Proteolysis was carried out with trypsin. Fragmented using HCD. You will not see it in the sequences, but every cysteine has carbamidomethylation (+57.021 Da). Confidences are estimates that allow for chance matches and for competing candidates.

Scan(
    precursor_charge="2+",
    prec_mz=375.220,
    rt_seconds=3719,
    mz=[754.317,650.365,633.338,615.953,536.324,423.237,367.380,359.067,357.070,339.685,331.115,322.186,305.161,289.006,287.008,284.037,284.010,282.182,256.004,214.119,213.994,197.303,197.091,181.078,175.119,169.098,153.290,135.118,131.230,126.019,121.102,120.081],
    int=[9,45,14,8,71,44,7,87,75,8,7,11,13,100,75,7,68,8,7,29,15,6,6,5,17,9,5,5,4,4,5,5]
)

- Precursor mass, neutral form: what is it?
  Multiplying (m/z − 1.00728) by 2 gives a neutral mass of 748.425 Da.

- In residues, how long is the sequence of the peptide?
  6 residues.

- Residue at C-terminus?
  That is arginine (R).

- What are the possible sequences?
  VNLTFR
Match probability: 0.99

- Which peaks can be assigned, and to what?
  y1 175.12, y2 322.19, y3 423.24, y4 536.32, y5 650.37, b2 214.12, y2-17 305.16, y5-17 633.34, b2-17 197.09, imm(F) 120.08

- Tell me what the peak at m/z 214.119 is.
  The ion observed at m/z 214.119 is b2. It represents the first 2 residues (VN), charge 1+.

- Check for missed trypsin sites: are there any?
  No missed sites.